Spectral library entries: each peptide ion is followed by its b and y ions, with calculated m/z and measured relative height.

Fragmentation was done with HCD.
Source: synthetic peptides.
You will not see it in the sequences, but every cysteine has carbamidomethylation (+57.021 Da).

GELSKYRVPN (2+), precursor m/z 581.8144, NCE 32
Mz 187.0713, height 48.00, id b2
Mz 230.1135, height 64.01, id y2
Mz 300.1554, height 17.00, id b3
Mz 387.1874, height 15.00, id b4
Mz 388.7243, height 14.00, id y6 2+
Mz 417.7271, height 9.00, id b7 2+
Mz 432.2403, height 40.99, id y7 2+
Mz 467.2613, height 8.00, id b8 2+
Mz 485.2831, height 20.00, id y4
Mz 488.7823, height 58.01, id y8 2+
Mz 515.7877, height 10.00, id b9 2+
Mz 553.3036, height 7.00, id y9 2+
Mz 648.3464, height 83.98, id y5
Mz 776.4413, height 54.00, id y6
Mz 834.4468, height 21.00, id b7
Mz 863.4734, height 100.00, id y7
Mz 933.5153, height 29.00, id b8
Mz 976.5574, height 27.00, id y8

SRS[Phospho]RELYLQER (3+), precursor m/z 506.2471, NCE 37
Mz 175.1190, height 79.00, id y1
Mz 244.1404, height 15.00, id b2
Mz 284.1236, height 9.00, id b4 2+
Mz 304.1616, height 11.00, id y2
Mz 348.6449, height 5.00, id b5 2+
Mz 354.6874, height 4.00, id y5 2+
Mz 405.1869, height 10.00, id b6 2+
Mz 432.2201, height 71.00, id y3
Mz 486.7186, height 9.00, id b7 2+
Mz 545.3042, height 100.00, id y4
Mz 553.8013, height 7.00, id y8 2+
Mz 708.3675, height 73.00, id y5
Mz 821.4516, height 31.01, id y6
Mz 950.4942, height 12.00, id y7

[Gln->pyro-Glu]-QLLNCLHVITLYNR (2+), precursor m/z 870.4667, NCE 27
Mz 175.1190, height 13.00, id y1
Mz 289.1619, height 12.00, id y2
Mz 338.2074, height 8.00, id b3
Mz 452.2252, height 30.00, id y3
Mz 508.2878, height 18.01, id y8 2+
Mz 564.8298, height 5.00, id y9 2+
Mz 565.3093, height 20.00, id y4
Mz 612.2810, height 45.00, id b5
Mz 644.8452, height 21.00, id y10 2+
Mz 666.3569, height 68.99, id y5
Mz 701.8666, height 30.00, id y11 2+
Mz 725.3651, height 3.00, id b6
Mz 758.4086, height 16.00, id y12 2+
Mz 779.4410, height 85.01, id y6
Mz 862.4240, height 100.00, id b7
Mz 878.5094, height 64.01, id y7
Mz 961.4924, height 50.00, id b8
Mz 1015.5684, height 77.98, id y8
Mz 1074.5764, height 31.01, id b9
Mz 1128.6523, height 20.00, id y9
Mz 1175.6241, height 7.00, id b10
Mz 1288.7083, height 15.00, id b11
Mz 1402.7260, height 4.00, id y11
Mz 1451.7715, height 5.00, id b12
Mz 1565.8145, height 3.00, id b13

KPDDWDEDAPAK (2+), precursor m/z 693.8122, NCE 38
Mz 147.1128, height 40.99, id y1
Mz 218.1499, height 25.00, id y2
Mz 226.1550, height 16.00, id b2
Mz 315.2027, height 100.00, id y3
Mz 341.1819, height 9.00, id b3
Mz 386.2398, height 47.00, id y4
Mz 456.2089, height 8.00, id b4
Mz 501.2667, height 7.00, id y5
Mz 629.7648, height 4.00, id y11 2+
Mz 642.2882, height 6.00, id b5
Mz 745.3363, height 11.00, id y7
Mz 757.3151, height 11.00, id b6
Mz 886.3577, height 6.00, id b7
Mz 931.4156, height 8.00, id y8
Mz 1001.3847, height 18.01, id b8
Mz 1046.4425, height 8.00, id y9
Mz 1072.4218, height 15.00, id b9
Mz 1161.4695, height 10.00, id y10
Mz 1240.5117, height 3.00, id b11
Mz 1258.5222, height 15.00, id y11

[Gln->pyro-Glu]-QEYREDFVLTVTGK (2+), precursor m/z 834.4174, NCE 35
Mz 147.1128, height 30.00, id y1
Mz 204.1343, height 72.02, id y2
Mz 305.1819, height 100.00, id y3
Mz 404.1452, height 2.00, id b3
Mz 404.2504, height 22.00, id y4
Mz 476.1958, height 4.00, id b7 2+
Mz 505.2980, height 21.00, id y5
Mz 525.7300, height 8.00, id b8 2+
Mz 560.2463, height 4.00, id b4
Mz 582.2720, height 3.00, id b9 2+
Mz 618.3821, height 11.00, id y6
Mz 632.7958, height 11.00, id b10 2+
Mz 689.2889, height 3.00, id b5
Mz 714.3801, height 6.00, id y12 2+
Mz 717.4505, height 3.00, id y7
Mz 732.8539, height 3.00, id b12 2+
Mz 804.3159, height 50.98, id b6
Mz 864.5189, height 4.00, id y8
Mz 951.3843, height 54.00, id b7
Mz 979.5459, height 2.00, id y9
Mz 1050.4528, height 75.00, id b8
Mz 1108.5885, height 2.00, id y10
Mz 1163.5367, height 38.99, id b9
Mz 1264.5845, height 37.01, id b10
Mz 1363.6528, height 18.99, id b11
Mz 1464.7006, height 10.00, id b12
Mz 1521.7220, height 7.00, id b13

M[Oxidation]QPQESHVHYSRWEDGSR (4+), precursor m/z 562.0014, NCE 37
Mz 175.1190, height 20.00, id y1
Mz 276.1013, height 23.00, id b2
Mz 319.1725, height 77.00, id y3
Mz 364.1627, height 2.00, id b9 3+
Mz 431.5304, height 18.99, id y10 3+
Mz 434.1994, height 15.00, id y4
Mz 453.2148, height 3.00, id y7 2+
Mz 496.7309, height 10.00, id y8 2+
Mz 510.2395, height 3.00, id y12 3+
Mz 539.2502, height 14.00, id y13 3+
Mz 563.2420, height 3.00, id y5
Mz 578.2625, height 42.99, id y9 2+
Mz 582.2644, height 3.00, id y14 3+
Mz 624.9506, height 7.00, id y15 3+
Mz 646.7920, height 100.00, id y10 2+
Mz 657.3015, height 43.99, id y16 3+
Mz 696.3262, height 50.98, id y11 2+
Mz 749.3213, height 13.00, id y6
Mz 764.8557, height 26.00, id y12 2+
Mz 808.3716, height 50.00, id y13 2+
Mz 872.8929, height 66.02, id y14 2+
Mz 936.9222, height 35.01, id y15 2+

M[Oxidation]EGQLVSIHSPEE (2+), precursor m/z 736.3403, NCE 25
Mz 148.0604, height 17.00, id y1
Mz 277.0853, height 38.99, id b2
Mz 334.1067, height 15.00, id b3
Mz 374.1558, height 39.99, id y3
Mz 461.1878, height 16.00, id y4
Mz 462.1653, height 37.01, id b4
Mz 549.7661, height 5.00, id b10 2+
Mz 575.2494, height 30.00, id b5
Mz 598.2467, height 29.00, id y5
Mz 662.8137, height 26.00, id b12 2+
Mz 674.3178, height 35.01, id b6
Mz 711.3308, height 11.00, id y6
Mz 761.3498, height 6.00, id b7
Mz 798.3629, height 100.00, id y7
Mz 897.4312, height 52.98, id y8
Mz 1010.5153, height 40.99, id y9
Mz 1011.4928, height 23.00, id b9
Mz 1098.5248, height 12.00, id b10
Mz 1138.5739, height 9.00, id y10
Mz 1195.5776, height 34.01, id b11
Mz 1324.6201, height 7.00, id b12

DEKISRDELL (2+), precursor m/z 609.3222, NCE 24
Mz 132.1019, height 8.00, id y1
Mz 245.0768, height 11.00, id b2
Mz 245.1860, height 10.00, id y2
Mz 373.1718, height 10.00, id b3
Mz 374.2286, height 3.00, id y3
Mz 422.7116, height 4.00, id b7 2+
Mz 486.2558, height 28.00, id b4
Mz 487.2329, height 16.00, id b8 2+
Mz 487.2875, height 58.01, id y8 2+
Mz 543.7749, height 100.00, id b9 2+
Mz 551.8088, height 85.01, id y9 2+
Mz 573.2878, height 2.00, id b5
Mz 645.3566, height 5.00, id y5
Mz 729.3890, height 4.00, id b6
Mz 732.3887, height 54.98, id y6
Mz 844.4159, height 6.00, id b7
Mz 845.4727, height 58.98, id y7
Mz 973.4585, height 15.00, id b8
Mz 1086.5426, height 9.00, id b9

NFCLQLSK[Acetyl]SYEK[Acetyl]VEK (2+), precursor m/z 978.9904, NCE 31
Mz 147.1128, height 11.00, id y1
Mz 262.1186, height 34.01, id b2
Mz 276.1554, height 14.00, id y2
Mz 375.2238, height 16.00, id y3
Mz 422.1493, height 100.00, id b3
Mz 535.2333, height 15.00, id b4
Mz 545.3293, height 37.01, id y4
Mz 663.2919, height 9.00, id b5
Mz 674.3719, height 24.00, id y5
Mz 776.3760, height 8.00, id b6
Mz 837.4352, height 18.01, id y6
Mz 924.4673, height 50.00, id y7
Mz 1094.5729, height 32.01, id y8
Mz 1181.6049, height 77.00, id y9
Mz 1294.6890, height 48.00, id y10
Mz 1422.7474, height 25.00, id y11
Mz 1535.8315, height 11.00, id y12
Mz 1695.8622, height 4.00, id y13

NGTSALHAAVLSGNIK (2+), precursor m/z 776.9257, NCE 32
Mz 147.1128, height 35.01, id y1
Mz 172.0717, height 15.00, id b2
Mz 260.1969, height 22.00, id y2
Mz 273.1194, height 16.00, id b3
Mz 360.1514, height 3.00, id b4
Mz 374.2398, height 9.00, id y3
Mz 431.1885, height 15.00, id b5
Mz 431.2613, height 21.00, id y4
Mz 461.7407, height 3.00, id b10 2+
Mz 505.2931, height 38.99, id y10 2+
Mz 518.2933, height 42.99, id y5
Mz 544.2725, height 7.00, id b6
Mz 561.8351, height 8.00, id y11 2+
Mz 590.3094, height 1.00, id b13 2+
Mz 597.3537, height 9.00, id y12 2+
Mz 631.3774, height 40.99, id y6
Mz 640.8697, height 18.99, id y13 2+
Mz 647.3309, height 5.00, id b14 2+
Mz 681.3315, height 36.01, id b7
Mz 691.3936, height 13.00, id y14 2+
Mz 703.8730, height 3.00, id b15 2+
Mz 719.9042, height 15.00, id y15 2+
Mz 730.4457, height 27.00, id y7
Mz 752.3686, height 33.01, id b8
Mz 801.4828, height 58.01, id y8
Mz 823.4057, height 31.01, id b9
Mz 872.5200, height 87.01, id y9
Mz 922.4741, height 38.99, id b10
Mz 1009.5789, height 100.00, id y10
Mz 1035.5582, height 23.00, id b11
Mz 1122.6630, height 31.01, id y11
Mz 1179.6117, height 7.00, id b13
Mz 1193.7001, height 12.00, id y12
Mz 1280.7321, height 17.00, id y13
Mz 1293.6545, height 29.00, id b14
Mz 1381.7798, height 2.00, id y14
Mz 1406.7386, height 7.00, id b15

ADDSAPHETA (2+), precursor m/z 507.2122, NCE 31
Mz 187.0713, height 79.00, id b2
Mz 302.0983, height 29.00, id b3
Mz 389.1303, height 7.00, id b4
Mz 457.2041, height 21.00, id y4
Mz 554.2569, height 100.00, id y5
Mz 625.2940, height 29.00, id y6
Mz 712.3260, height 36.01, id y7
Mz 827.3530, height 64.01, id y8
Mz 942.3799, height 18.99, id y9